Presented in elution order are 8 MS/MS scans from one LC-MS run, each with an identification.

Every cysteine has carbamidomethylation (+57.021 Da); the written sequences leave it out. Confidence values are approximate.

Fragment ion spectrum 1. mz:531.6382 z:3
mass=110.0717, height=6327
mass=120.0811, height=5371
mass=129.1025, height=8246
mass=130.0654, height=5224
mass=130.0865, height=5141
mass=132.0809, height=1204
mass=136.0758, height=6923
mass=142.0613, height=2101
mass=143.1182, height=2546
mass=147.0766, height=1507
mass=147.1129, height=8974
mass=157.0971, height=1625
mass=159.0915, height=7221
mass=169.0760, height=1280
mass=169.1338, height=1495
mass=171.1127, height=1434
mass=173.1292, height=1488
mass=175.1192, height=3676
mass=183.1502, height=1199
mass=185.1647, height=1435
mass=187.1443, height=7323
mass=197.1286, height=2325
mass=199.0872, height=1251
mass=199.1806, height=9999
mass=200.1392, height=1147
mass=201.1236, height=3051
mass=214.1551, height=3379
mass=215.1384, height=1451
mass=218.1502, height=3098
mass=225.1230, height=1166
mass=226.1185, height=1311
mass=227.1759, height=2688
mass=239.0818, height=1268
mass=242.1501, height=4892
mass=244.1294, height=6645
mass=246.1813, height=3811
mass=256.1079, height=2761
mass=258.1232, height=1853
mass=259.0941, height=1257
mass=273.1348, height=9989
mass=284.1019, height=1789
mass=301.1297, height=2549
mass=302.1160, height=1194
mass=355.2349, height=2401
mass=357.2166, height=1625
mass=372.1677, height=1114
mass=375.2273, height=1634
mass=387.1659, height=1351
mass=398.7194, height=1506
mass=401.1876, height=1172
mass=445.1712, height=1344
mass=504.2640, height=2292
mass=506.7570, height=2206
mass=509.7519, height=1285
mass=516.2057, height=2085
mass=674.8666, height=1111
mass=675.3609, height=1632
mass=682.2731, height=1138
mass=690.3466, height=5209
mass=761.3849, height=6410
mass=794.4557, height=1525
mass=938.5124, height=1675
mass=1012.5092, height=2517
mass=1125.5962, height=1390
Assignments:
* 199.18 = a2
* 147.11 = y1
* 129.10 = y1-H2O
* 110.07 = H immonium
* 130.09 = y1-NH3
* 218.15 = y2
* 201.12 = y2-NH3
* 227.18 = b2
* 1012.51 = y9
* 355.23 = b3
* 506.76 = y9^2
* 675.36 = y12-NH3^2
* 398.72 = y7^2
* 1125.60 = y10
* 200.14 = y2-H2O
* 674.87 = y12-H2O^2
Likeliest peptide: ILQLISEHQAEIAK
Reliability: very strong
Mods: none
Mass error: -0.4 ppm
From protein: SAM domain-containing protein (mlt-3, Q9U2L2)
Residues: 225-238
Precursor neutral mass: 1591.893 Da
Stretches of unproven order: S6-E7, H8-I12

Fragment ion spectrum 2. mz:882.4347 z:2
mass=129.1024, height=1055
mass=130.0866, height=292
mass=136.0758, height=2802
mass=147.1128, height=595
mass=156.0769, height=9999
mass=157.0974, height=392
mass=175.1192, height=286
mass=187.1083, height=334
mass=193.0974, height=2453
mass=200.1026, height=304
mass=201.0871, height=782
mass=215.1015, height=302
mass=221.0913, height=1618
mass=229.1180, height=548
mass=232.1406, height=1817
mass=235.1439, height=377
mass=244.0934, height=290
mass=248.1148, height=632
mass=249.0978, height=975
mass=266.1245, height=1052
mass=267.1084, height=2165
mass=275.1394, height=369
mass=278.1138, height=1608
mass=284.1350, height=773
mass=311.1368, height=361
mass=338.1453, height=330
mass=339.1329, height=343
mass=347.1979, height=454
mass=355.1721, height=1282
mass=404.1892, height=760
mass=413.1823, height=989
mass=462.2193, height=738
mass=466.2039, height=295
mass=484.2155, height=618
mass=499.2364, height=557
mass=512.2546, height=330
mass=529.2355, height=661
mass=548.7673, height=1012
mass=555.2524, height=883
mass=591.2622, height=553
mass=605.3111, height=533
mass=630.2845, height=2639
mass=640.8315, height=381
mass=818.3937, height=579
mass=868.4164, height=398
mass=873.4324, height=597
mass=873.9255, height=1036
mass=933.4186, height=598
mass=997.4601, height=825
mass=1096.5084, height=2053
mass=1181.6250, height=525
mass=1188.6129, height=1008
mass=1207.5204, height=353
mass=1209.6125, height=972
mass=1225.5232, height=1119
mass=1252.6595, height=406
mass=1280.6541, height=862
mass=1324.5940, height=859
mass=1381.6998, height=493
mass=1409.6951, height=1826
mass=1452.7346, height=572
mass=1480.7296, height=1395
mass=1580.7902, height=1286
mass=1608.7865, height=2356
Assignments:
* 156.08 = y1
* 1608.79 = b14
* 267.11 = y2-NH3
* 1409.70 = b12
* 1480.73 = b13
* 1580.79 = a14
* 355.17 = y3
* 266.12 = y2-H2O
* 873.93 = precursor-NH3^2
* 548.77 = b9^2
* 1209.61 = b10
* 555.25 = y5
* 1280.65 = b11
* 997.46 = b8
* 201.09 = internal-AE
* 284.14 = y2
* 529.24 = b4
* 484.22 = y4
* 873.43 = precursor-H2O^2
* 1452.73 = a13
* 499.24 = b8^2
* 229.12 = internal-EV
* 605.31 = b10^2
* 1181.63 = a10
* 1381.70 = a12
* 1252.66 = a11
* 868.42 = b7
* 640.83 = b11^2
* 338.15 = y3-NH3
* 200.10 = internal-AQ
* 466.20 = y4-H2O
* 244.09 = internal-EN
Likeliest peptide: EENRPIEEVIAEAQH
Reliability: very strong
Mods: none
Mass error: +3.5 ppm
From protein: Nucleolar protein 16 (CELE_F49E2.5, A0A4V0IKJ7)
Residues: 1302-1316
Precursor neutral mass: 1762.855 Da
Stretches of unproven order: E1-R4, P5-E7
Likely interfering peptide: GYGYVEYDNLEDAEK (2+, m/z 882.89): y1 147.11, b2 221.09, b3 278.11, y4 462.22, y5 591.26, y7 818.39, y8 933.42, y10 1225.52, y11 1324.59

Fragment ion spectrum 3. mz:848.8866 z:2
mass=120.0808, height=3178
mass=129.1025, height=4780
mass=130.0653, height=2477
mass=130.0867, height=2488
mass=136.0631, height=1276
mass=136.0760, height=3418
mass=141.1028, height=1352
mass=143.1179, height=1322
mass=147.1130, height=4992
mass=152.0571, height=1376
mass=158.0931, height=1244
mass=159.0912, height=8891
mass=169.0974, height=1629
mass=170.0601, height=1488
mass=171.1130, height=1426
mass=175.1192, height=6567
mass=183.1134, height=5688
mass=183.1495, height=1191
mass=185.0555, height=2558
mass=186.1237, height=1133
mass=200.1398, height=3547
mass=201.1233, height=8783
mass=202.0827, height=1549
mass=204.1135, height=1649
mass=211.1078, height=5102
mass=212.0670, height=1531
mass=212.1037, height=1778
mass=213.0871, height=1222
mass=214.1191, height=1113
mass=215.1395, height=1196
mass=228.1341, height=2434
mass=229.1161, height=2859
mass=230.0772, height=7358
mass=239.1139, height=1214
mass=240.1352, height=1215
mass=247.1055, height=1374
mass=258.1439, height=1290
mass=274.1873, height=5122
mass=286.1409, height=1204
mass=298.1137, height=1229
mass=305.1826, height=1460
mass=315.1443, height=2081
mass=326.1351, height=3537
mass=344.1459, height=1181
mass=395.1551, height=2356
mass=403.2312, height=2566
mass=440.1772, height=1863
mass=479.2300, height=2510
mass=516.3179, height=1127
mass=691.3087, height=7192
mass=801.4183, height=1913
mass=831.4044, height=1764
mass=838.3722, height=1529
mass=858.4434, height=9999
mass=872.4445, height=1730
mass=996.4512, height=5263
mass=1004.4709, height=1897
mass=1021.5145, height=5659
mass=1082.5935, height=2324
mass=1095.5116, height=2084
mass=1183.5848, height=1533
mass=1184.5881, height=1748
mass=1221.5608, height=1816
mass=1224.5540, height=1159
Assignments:
* 159.09 = W immonium
* 201.12 = y2-NH3
* 691.31 = y6
* 996.45 = y9
* 147.11 = y1
* 129.10 = y1-H2O
* 200.14 = y2-H2O
* 120.08 = F immonium
* 479.23 = y4
* 130.09 = y1-NH3
* 1095.51 = y10
* 838.37 = y7
* 258.14 = internal-VGT
* 240.14 = internal-VGT-H2O
* 286.14 = internal-EVG
* 1224.55 = y11
Likeliest peptide: GTWQEVGTFPDCTAK
Reliability: very strong
Mods: only the fixed ones
Mass error: +1.4 ppm
From protein: Twitchin (unc-22, Q23551)
Residues: 3996-4010
Precursor neutral mass: 1695.759 Da
Stretches of unproven order: G1-Q4, G7-T8, P10-D11, C12-A14

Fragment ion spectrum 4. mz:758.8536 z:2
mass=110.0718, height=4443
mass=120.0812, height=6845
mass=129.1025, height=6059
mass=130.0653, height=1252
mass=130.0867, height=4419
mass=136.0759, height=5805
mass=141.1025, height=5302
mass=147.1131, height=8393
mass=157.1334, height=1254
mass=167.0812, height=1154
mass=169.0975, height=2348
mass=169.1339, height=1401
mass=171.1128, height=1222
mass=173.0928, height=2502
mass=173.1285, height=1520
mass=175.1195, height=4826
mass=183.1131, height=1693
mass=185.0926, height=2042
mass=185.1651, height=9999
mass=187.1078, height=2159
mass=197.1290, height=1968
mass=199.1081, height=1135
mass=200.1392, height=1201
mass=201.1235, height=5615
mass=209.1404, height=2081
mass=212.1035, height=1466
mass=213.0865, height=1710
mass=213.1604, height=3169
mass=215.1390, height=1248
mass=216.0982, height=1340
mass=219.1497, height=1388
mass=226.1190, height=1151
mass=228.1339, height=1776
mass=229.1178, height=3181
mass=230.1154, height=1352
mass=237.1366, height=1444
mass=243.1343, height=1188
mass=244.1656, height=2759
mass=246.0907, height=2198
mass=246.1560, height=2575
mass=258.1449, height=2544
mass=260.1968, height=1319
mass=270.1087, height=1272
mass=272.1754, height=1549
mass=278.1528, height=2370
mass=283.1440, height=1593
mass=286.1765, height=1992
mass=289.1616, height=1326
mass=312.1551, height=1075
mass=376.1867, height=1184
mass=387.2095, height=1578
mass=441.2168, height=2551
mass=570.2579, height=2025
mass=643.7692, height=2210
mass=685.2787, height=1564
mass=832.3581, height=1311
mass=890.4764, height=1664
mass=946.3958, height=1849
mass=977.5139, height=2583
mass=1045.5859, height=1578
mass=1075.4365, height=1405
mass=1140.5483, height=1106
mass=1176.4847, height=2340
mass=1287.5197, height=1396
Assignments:
* 185.17 = a2
* 147.11 = y1
* 120.08 = F immonium
* 129.10 = y1-H2O
* 136.08 = Y immonium
* 130.09 = y1-NH3
* 213.16 = b2
* 441.22 = y3
* 278.15 = y2
* 1176.48 = y9
* 643.77 = y10-H2O^2
* 570.26 = y4
* 946.40 = y7
* 685.28 = y5
* 1075.44 = y8
* 1287.52 = y10-NH3
* 832.36 = y6
Likeliest peptide: LVQTENFDEYMK
Reliability: very strong
Mods: none
Mass error: +0.7 ppm
From protein: Fatty acid-binding protein homolog 7 (lbp-7, O02323)
Residues: 13-24
Precursor neutral mass: 1515.693 Da
Stretches of unproven order: L1-V2

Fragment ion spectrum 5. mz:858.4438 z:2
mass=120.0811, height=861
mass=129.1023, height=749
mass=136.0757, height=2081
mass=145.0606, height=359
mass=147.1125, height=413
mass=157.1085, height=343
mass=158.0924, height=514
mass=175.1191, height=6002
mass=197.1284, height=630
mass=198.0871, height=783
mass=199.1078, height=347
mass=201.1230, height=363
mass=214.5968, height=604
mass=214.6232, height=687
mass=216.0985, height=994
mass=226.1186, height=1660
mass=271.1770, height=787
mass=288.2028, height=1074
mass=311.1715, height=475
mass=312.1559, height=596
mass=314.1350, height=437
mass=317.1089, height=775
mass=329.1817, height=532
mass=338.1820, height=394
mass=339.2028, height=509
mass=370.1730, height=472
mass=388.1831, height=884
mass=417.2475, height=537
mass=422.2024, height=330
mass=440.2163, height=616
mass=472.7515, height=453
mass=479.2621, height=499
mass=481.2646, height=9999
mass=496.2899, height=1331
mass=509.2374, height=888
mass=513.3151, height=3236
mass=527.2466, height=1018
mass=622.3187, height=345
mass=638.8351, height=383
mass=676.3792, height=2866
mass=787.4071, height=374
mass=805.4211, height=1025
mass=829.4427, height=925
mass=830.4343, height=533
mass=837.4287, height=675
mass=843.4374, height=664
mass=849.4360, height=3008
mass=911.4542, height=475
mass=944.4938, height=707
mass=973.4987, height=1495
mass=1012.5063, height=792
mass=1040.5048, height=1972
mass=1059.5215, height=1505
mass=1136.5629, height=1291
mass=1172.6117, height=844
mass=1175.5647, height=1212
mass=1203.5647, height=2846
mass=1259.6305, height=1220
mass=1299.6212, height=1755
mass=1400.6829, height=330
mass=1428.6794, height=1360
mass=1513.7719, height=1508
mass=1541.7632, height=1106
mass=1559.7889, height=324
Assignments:
* 481.26 = y7^2
* 175.12 = y1
* 513.32 = y4
* 849.44 = precursor-H2O^2
* 676.38 = y5
* 1203.56 = b10
* 136.08 = Y immonium
* 1040.50 = b9
* 226.12 = internal-PQ
* 1513.77 = a13
* 1059.52 = y8-NH3
* 1428.68 = b12
* 496.29 = y4-NH3
* 1259.63 = y10-NH3
* 1175.56 = a10
* 1541.76 = b13
* 288.20 = y2
* 805.42 = y6
* 527.25 = b5
* 216.10 = internal-SQ
* 509.24 = b5-H2O
* 1172.61 = y9-NH3
* 1012.51 = a9
* 271.18 = y2-NH3
* 198.09 = internal-SQ-H2O
* 944.49 = y7-NH3
* 197.13 = a2
* 440.22 = b4
* 312.16 = b3
* 329.18 = internal-LSQ
* 158.09 = y1-NH3
* 339.20 = internal-PQI
* 311.17 = internal-LSQ-H2O
* 911.45 = b8
* 472.75 = y7-NH3^2
* 638.84 = y10^2
* 787.41 = y6-H2O
* 201.12 = internal-LS
* 622.32 = b6-H2O
* 157.11 = y1-H2O
* 422.20 = b4-H2O
* 1400.68 = a12
Likeliest peptide: (-17.03)-QLSQSLDREYPQIR
Reliability: very strong
Mods: cyclisation to pyroglutamate on the N-terminus
Mass error: +5.4 ppm
From protein: Vitellogenin-6 (vit-6, P18948)
Residues: 1006-1019
Precursor neutral mass: 1714.873 Da
Stretches of unproven order: Q1-S3, L6-D7, P11-Q12

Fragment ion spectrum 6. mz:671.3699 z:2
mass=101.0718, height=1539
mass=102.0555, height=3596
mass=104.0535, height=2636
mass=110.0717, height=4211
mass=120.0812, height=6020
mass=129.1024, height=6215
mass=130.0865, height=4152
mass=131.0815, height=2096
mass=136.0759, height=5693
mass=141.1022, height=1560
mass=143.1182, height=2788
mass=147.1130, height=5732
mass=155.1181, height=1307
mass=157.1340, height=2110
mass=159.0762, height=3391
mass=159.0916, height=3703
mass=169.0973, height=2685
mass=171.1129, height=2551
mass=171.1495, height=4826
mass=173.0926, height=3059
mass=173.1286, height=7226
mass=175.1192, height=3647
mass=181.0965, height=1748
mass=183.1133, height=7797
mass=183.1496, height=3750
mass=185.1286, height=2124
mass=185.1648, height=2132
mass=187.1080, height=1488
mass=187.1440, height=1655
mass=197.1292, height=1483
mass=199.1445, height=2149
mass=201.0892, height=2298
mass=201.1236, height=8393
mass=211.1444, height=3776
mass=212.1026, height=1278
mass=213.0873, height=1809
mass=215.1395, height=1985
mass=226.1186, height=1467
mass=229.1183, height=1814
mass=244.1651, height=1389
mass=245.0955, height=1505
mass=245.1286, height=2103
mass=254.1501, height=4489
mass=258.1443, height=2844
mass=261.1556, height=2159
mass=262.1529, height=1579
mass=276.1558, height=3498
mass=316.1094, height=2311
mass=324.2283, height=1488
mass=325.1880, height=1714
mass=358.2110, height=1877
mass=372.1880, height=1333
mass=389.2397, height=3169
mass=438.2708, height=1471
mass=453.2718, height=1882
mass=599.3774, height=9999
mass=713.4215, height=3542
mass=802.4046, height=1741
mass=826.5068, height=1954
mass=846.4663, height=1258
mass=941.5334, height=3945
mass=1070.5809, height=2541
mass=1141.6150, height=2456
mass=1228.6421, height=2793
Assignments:
* 599.38 = y5
* 201.12 = b2
* 183.11 = b2-H2O
* 173.13 = a2
* 129.10 = y1-H2O
* 147.11 = y1
* 254.15 = b3-H2O
* 130.09 = y1-NH3
* 941.53 = y8
* 102.06 = E immonium
* 713.42 = y6
* 276.16 = y2
* 389.24 = y3
* 258.14 = y2-H2O
* 1228.64 = y11
* 1070.58 = y9
* 1141.62 = y10
* 826.51 = y7
* 453.27 = internal-PLIE
* 325.19 = internal-LNP
* 324.23 = internal-PLI
* 438.27 = internal-LNPL
* 244.17 = a3
Likeliest peptide: LSAEDLNPLIEK
Reliability: very strong
Mods: none
Mass error: +4.8 ppm
From protein: SRP54-type proteins GTP-binding domain-containing protein (CELE_F38A1.8, G4RYA5)
Residues: 327-338
Precursor neutral mass: 1340.725 Da
Stretches of unproven order: P8-L9

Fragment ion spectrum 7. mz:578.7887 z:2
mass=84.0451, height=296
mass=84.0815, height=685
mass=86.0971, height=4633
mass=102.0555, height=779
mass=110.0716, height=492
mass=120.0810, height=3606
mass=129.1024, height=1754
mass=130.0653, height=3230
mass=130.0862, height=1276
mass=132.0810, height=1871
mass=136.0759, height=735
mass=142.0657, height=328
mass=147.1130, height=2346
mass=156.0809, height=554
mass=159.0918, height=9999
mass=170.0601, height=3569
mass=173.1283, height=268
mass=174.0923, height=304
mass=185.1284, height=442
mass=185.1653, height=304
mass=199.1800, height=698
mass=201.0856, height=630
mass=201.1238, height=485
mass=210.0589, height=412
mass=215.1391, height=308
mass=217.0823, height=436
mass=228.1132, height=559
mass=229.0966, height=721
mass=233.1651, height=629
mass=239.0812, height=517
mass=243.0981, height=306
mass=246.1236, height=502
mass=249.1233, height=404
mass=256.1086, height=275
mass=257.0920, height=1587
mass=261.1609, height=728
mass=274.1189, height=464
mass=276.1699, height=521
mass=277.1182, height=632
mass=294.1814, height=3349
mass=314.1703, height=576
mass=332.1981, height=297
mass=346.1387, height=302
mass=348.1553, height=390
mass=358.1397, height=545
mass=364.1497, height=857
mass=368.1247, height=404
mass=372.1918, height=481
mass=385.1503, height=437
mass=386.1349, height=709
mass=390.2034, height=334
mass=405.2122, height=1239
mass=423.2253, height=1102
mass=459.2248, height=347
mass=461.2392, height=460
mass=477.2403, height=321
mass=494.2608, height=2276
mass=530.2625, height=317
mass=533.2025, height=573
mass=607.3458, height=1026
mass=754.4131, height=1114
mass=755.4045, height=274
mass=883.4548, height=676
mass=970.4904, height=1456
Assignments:
* 159.09 = W immonium
* 86.10 = L/I immonium
* 120.08 = F immonium
* 294.18 = y2
* 147.11 = y1
* 494.26 = y4
* 129.10 = y1-H2O
* 970.49 = y8
* 130.09 = y1-NH3
* 405.21 = y3-H2O
* 754.41 = y6
* 423.23 = y3
* 607.35 = y5
* 364.15 = internal-SEF
* 102.06 = E immonium
* 261.16 = internal-FL
* 84.08 = K-NH3 immonium
* 883.45 = y7
* 277.12 = internal-EF
* 201.09 = internal-AE
* 233.17 = internal-FL-CO
* 314.17 = internal-LAE
* 276.17 = y2-H2O
* 246.12 = a2
* 372.19 = internal-EFL-H2O
* 274.12 = b2
* 461.24 = internal-EFLA
* 185.13 = internal-LA
* 385.15 = b3-H2O
* 217.08 = internal-SE
* 249.12 = internal-EF-CO
* 348.16 = internal-AEF
* 390.20 = internal-EFL
* 346.14 = internal-SEF-H2O
* 332.20 = internal-FLA
* 84.05 = E-H2O immonium
* 256.11 = b2-H2O
Likeliest peptide: WSEFLAEFK
Reliability: very strong
Mods: none
Mass error: +2.4 ppm
Precursor neutral mass: 1155.563 Da
Stretches of unproven order: none

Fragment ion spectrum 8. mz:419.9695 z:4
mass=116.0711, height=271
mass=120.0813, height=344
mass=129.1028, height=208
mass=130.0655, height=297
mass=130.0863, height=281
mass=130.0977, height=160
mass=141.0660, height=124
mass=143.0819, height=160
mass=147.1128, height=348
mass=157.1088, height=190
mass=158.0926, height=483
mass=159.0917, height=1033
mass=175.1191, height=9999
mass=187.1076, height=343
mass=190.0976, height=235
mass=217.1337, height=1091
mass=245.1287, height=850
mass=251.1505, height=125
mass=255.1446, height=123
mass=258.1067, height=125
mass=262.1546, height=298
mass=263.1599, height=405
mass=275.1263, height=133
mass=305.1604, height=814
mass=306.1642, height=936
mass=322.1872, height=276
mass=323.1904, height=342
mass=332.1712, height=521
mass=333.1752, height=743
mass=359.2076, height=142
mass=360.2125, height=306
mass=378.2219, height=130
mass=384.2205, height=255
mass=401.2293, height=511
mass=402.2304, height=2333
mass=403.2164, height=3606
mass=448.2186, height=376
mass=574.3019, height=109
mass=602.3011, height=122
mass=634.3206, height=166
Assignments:
* 159.09 = W immonium
* 448.22 = y3
* 147.11 = y1
* 130.09 = y1-NH3
* 129.10 = y1-H2O
* 634.32 = y5
* 143.08 = b2
* 258.11 = b3
Likeliest peptide: AADVLHHWLSVWDK
Reliability: strong
Mods: none
Mass error: +1.1 ppm
From protein: Choline/carnitine acyltransferase domain-containing protein (CELE_T20B3.1, A0A486WVT5)
Residues: 111-124
Precursor neutral mass: 1675.849 Da
Stretches of unproven order: V4-L9, S10-V11, W12-D13

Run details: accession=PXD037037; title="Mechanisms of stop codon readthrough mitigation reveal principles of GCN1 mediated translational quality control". Species in the dataset: Caenorhabditis elegans and Homo sapiens. The sample was digested using trypsin. Note that the data were acquired on Q Exactive HF with HCD fragmentation.